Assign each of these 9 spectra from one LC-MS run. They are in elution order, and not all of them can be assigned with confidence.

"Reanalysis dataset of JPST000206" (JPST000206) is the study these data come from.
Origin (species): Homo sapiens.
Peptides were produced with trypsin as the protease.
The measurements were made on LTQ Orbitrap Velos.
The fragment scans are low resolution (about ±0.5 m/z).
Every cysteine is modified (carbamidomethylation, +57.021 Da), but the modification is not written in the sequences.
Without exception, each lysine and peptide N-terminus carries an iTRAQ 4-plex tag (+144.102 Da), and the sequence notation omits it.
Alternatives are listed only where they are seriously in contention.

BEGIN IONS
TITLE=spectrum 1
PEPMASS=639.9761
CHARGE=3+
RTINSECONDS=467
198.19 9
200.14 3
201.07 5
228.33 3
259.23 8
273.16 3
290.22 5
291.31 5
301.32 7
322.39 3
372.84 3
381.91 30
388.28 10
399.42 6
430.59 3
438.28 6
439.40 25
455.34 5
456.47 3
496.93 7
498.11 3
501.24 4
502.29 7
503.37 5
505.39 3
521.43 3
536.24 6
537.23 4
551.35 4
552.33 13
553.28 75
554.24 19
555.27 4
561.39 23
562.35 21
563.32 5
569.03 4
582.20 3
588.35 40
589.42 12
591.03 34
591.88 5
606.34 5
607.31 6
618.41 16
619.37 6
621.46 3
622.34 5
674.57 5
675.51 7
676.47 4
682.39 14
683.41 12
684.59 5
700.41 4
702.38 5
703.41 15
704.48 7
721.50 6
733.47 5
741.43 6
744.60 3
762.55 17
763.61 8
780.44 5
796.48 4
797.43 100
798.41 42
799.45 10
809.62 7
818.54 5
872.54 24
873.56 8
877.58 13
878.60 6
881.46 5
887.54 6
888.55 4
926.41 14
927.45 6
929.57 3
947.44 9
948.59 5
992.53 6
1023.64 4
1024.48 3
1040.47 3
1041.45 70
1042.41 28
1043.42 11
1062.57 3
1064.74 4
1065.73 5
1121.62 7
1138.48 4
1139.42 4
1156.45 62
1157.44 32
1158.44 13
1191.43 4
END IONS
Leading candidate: RHDEDEDDSLKDR
Confidence: 0.99
Peak identities: y2 (290.22); b1 (301.32); y5^2+ (381.91); b2 (438.28); y6^2+ (439.40); b3-17 (536.24); y8-18^2+ (552.33); b3 (553.28); b3 isotope (554.24); y8^2+ (561.39); y3 (562.35); y3 isotope (563.32); b9^2+ (622.34); y4 (675.51); y4 isotope (676.47); b4 (682.39); y5 (762.55); y5 isotope (763.61); b5 (797.43); b5 isotope (798.41); b12^2+ (872.54); y6 (877.58); y6 isotope (878.60); b6 (926.41); b6 isotope (927.45); y7 (992.53); b7 (1041.45); b7 isotope (1042.41); y8 (1121.62); b8-18 (1138.48); b8 (1156.45); b8 isotope (1157.44)

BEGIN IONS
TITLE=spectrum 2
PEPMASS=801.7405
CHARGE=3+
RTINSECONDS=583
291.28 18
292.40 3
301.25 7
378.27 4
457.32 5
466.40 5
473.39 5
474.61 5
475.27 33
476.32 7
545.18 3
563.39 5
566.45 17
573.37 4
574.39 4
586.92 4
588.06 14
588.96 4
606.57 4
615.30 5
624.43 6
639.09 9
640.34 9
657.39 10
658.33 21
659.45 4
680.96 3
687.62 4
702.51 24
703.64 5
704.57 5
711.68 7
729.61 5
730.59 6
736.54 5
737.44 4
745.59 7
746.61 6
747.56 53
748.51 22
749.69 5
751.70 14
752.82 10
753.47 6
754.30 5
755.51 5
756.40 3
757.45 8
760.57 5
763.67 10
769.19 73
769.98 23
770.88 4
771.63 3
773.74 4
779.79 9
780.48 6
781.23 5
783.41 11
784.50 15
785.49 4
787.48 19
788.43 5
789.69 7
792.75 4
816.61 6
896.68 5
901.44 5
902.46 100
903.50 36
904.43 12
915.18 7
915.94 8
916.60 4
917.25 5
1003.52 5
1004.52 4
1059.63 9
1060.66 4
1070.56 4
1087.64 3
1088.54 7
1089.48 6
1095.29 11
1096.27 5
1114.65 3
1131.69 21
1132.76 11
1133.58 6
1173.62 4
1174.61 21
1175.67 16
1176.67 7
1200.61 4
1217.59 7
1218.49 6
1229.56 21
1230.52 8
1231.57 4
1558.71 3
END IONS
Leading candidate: RPMEEDGEEKS(ph)PSKK
Confidence: 0.95
Peak identities: y1 (291.28); b1 (301.25); y2 (563.39); b4 or y7^2+ (658.33); y9-98^2+ (702.51); y4-18 (729.61); b10^2+ (745.59); y4 (747.56); y4 isotope (748.51); y9^2+ (751.70); p-98^3+ (769.19); b11-98^2+ (779.79); b5 (787.48); b5 isotope (788.43); y5-98 (816.61); b6 (902.46); b6 isotope (903.50); b8-18 (1070.56); b8 (1088.54); b8 isotope (1089.48); b9 (1217.59); b9 isotope (1218.49); b11-98 (1558.71)

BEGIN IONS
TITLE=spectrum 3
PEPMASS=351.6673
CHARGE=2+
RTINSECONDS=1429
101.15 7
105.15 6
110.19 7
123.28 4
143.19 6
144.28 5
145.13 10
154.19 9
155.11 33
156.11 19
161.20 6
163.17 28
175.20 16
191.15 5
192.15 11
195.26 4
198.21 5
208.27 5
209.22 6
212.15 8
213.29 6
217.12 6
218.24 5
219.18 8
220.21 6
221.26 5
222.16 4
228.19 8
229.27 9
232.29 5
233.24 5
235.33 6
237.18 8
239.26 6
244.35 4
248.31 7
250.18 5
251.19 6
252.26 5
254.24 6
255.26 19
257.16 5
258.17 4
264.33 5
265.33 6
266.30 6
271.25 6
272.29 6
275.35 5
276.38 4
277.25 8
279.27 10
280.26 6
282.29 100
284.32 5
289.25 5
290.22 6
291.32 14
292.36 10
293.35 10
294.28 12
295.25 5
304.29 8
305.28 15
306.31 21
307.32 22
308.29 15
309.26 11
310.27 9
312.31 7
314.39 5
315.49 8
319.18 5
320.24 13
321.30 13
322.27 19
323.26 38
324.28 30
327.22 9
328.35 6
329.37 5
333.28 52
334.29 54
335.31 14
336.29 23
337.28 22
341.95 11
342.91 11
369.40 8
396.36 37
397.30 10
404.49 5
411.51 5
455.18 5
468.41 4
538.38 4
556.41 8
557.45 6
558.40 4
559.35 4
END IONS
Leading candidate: not identified

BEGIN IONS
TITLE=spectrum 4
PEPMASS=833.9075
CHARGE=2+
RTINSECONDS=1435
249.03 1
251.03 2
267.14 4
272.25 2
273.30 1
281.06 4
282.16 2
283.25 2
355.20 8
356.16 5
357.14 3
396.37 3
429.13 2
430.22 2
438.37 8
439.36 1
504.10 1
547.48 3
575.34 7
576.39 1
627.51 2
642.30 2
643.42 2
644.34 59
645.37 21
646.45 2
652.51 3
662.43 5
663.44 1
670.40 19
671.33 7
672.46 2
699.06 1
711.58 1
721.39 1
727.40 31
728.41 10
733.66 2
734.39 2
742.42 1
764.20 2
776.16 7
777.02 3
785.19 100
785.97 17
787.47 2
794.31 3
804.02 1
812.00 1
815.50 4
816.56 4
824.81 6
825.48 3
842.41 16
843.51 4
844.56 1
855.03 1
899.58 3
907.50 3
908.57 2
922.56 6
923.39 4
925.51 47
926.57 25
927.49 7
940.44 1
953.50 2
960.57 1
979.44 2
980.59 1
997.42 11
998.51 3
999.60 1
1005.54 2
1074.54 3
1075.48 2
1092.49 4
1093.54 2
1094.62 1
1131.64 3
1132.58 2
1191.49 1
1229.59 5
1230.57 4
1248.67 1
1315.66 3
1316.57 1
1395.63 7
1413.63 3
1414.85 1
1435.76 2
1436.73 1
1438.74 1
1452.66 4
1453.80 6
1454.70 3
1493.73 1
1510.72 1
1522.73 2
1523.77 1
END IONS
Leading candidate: HRHS(ph)PTGPPGFPR
Confidence: 0.95
Peak identities: y2 (272.25); b1 (282.16); b2 (438.37); b2 isotope (439.36); b3 (575.34); b3 isotope (576.39); b4-98 (644.34); b4-98 isotope (645.37); y6 (670.40); y6 isotope (671.33); y7 (727.40); y7 isotope (728.41); p-98^2+ (785.19); b6-98 (842.41); b6-98 isotope (843.51); b7-98 (899.58); y9-18 (907.50); b6-18 (922.56); y9 (925.51); y9 isotope (926.57); b7-18 (979.44); b7-18 isotope (980.59); b7 (997.42); b7 isotope (998.51); y10-18 (1074.54); y10 (1092.49); y11-98 (1131.64); y11-98 isotope (1132.58); y11 (1229.59); b11 (1395.63)

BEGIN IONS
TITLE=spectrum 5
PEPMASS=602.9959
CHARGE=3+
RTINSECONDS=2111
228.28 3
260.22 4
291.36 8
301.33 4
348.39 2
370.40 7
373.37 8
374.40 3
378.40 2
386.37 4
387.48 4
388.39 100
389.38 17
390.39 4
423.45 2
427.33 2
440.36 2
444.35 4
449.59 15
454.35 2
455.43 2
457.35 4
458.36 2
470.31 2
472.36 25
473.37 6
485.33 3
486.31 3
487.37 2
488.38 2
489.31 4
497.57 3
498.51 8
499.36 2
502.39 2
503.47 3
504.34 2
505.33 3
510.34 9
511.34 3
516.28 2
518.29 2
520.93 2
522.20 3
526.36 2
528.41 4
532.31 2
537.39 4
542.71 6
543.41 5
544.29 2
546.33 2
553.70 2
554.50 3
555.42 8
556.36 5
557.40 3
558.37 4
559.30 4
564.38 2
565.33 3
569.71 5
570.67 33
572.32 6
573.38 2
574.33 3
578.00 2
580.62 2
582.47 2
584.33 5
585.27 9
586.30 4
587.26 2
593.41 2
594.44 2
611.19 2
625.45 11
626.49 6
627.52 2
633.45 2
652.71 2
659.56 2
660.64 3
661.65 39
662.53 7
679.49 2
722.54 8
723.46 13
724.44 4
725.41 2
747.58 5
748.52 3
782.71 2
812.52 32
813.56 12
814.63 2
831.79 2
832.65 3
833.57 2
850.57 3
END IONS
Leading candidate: DLVQPDKPAS(ph)PK
Confidence: 0.95
Peak identities: b1 (260.22); y1 (291.36); b2 (373.37); y2 (388.39); y2 isotope (389.38); y6-98^2+ (449.59); y3-98 (457.35); b3 (472.36); b3 isotope (473.37); y6^2+ (498.51); y4-98 (528.41); y3-18 (537.39); y3 (555.42); p-98^3+ (570.67); y5-98 (625.45); b10-98^2+ (661.65); y5 (723.46); y5 isotope (724.44); b6 (812.52); b6 isotope (813.56)

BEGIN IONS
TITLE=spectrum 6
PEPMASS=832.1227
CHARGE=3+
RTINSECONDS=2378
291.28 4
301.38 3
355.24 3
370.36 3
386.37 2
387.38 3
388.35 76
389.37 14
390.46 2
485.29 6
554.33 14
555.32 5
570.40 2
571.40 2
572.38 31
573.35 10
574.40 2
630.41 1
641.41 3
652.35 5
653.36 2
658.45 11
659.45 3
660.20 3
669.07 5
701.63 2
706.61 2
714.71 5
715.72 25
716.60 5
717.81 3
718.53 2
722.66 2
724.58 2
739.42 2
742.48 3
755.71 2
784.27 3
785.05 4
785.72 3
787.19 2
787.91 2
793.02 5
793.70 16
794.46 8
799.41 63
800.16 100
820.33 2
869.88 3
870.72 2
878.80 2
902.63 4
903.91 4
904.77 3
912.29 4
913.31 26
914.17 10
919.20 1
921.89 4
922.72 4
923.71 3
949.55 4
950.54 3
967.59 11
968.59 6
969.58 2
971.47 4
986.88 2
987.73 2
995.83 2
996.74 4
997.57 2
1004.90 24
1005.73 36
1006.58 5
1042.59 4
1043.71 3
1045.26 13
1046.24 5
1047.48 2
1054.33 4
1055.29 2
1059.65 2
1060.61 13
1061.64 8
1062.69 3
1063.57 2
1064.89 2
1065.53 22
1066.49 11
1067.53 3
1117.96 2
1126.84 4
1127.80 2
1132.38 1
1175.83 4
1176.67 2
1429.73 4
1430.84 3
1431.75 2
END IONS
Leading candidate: SGPKPFSAPKPQTSPS(ph)PK
Confidence: 0.90
Runners-up: SGPKPFSAPKPQTS(ph)PSPK (0.05)
Positional isomers that this scan does not fully resolve.
Peak identities (best match): y1 (291.28); b3 (386.37); y2 (388.35); y2 isotope (389.37); y4-98 (554.33); y4 (652.35); y4 isotope (653.36); b4 (658.45); b4 isotope (659.45); y10-98^2+ (669.07); b10^2+ (715.72); y5 (739.42); y6-98 (742.48); p-98^3+ (799.41); b6 (902.63); b14-18^2+ (913.31); y8-98 (967.59); b16-98^2+ (1004.90); b8-18 (1042.59); b8-18 isotope (1043.71); b16-18^2+ (1045.26); b8 (1060.61); b8 isotope (1061.64); y8 (1065.53); y8 isotope (1066.49)

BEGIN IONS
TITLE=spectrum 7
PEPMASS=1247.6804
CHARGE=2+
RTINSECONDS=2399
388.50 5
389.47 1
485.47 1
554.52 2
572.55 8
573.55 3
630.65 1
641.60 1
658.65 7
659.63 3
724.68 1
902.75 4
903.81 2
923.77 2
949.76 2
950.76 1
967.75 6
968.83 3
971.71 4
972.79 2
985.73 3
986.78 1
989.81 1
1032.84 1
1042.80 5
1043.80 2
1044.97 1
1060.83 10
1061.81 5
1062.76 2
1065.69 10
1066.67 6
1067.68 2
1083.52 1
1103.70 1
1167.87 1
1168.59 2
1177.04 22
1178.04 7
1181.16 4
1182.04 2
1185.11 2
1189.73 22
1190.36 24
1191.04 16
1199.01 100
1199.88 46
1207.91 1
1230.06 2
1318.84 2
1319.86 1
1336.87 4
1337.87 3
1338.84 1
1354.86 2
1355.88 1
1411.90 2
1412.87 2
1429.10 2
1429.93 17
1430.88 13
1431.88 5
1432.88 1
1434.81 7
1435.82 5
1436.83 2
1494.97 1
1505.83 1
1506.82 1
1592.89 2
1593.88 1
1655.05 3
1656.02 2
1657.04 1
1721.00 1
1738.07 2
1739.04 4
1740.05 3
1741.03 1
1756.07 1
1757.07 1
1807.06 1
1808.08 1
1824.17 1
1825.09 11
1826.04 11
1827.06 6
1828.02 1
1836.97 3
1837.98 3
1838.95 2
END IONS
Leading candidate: SGPKPFSAPKPQTS(ph)PSPK
Confidence: 0.85
Runners-up: SGPKPFSAPKPQTSPS(ph)PK (0.10)
Positional isomers that this scan does not fully resolve.
Peak identities (best match): y2 (388.50); y2 isotope (389.47); y4-18 (554.52); y4 (572.55); y4 isotope (573.55); b4 (658.65); b4 isotope (659.63); b6 (902.75); b6 isotope (903.81); y8-98 (967.75); b7-18 (971.71); b8-18 (1042.80); b8 (1060.83); b8 isotope (1061.81); y8 (1065.69); y8 isotope (1066.67); p-98^2+ (1199.01); y10-98 (1336.87); b10 (1429.93); b10 isotope (1430.88); y10 (1434.81); y10 isotope (1435.82); y12-98 (1494.97); b12 (1655.05); b12 isotope (1656.02); b14-98 (1825.09); b14-98 isotope (1826.04); y14 (1836.97); y14 isotope (1837.98)

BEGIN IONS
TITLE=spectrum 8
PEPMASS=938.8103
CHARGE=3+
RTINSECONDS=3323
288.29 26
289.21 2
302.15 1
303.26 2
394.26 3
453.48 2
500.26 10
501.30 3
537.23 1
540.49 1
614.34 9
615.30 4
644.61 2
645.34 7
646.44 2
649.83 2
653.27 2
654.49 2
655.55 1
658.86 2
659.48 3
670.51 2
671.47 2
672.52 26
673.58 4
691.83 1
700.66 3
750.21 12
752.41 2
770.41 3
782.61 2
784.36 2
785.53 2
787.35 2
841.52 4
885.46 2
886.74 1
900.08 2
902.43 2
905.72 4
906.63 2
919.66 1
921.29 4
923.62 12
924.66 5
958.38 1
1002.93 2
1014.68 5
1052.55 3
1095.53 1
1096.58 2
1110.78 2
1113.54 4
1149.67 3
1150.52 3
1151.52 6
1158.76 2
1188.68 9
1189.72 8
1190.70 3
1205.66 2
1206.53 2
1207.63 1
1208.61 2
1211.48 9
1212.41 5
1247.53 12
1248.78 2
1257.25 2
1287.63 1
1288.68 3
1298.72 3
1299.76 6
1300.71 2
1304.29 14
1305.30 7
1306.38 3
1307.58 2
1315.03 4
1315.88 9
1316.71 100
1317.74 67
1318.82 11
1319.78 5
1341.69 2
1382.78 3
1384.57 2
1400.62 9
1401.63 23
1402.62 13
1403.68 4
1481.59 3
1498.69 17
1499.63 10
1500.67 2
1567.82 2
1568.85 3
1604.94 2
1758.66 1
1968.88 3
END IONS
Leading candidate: GTPKPPGPPAQPPGPPNASS(ph)NPDLR
Confidence: 0.50
Runners-up: GTPKPPGPPAQPPGPPNAS(ph)SNPDLR (0.45)
Positional isomers that this scan does not fully resolve.
Peak identities (best match): y2 (288.29); b2 (303.26); y4 (500.26); y4 isotope (501.30); y5 (614.34); y5 isotope (615.30); y12^2+ (653.27); b4 (672.52); b4 isotope (673.58); y14^2+ (750.21); b5-17 (752.41); y7-98 (770.41); b14^2+ (784.36); y8-98 (841.52); b7 (923.62); b7 isotope (924.66); y10-98 (1052.55); y10 (1150.52); b10 (1188.68); b10 isotope (1189.72); y12-98 (1206.53); y11 (1247.53); b11-17 (1299.76); b11-17 isotope (1300.71); b11 (1316.71); b11 isotope (1317.74); y14-98 (1400.62); y13 (1401.63); y13 isotope (1402.62); y14 (1498.69); y14 isotope (1499.63); b14 (1567.82)

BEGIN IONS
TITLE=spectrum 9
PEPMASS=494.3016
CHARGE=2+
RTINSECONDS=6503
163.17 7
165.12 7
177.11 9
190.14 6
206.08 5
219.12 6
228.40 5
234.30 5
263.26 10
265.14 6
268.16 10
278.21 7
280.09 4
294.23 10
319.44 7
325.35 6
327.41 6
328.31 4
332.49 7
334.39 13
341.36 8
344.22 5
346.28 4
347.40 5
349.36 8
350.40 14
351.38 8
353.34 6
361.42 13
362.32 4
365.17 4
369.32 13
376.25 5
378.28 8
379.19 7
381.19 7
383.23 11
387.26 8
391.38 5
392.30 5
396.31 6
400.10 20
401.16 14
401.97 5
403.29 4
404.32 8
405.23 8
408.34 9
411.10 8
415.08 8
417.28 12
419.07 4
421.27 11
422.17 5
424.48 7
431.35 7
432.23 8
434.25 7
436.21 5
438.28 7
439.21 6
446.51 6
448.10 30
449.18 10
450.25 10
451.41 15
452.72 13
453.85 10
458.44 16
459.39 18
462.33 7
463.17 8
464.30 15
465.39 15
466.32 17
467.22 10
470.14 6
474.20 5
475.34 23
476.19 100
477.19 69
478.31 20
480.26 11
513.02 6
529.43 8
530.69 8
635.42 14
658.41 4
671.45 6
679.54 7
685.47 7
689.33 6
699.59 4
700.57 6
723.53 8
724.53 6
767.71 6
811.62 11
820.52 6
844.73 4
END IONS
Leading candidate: unidentified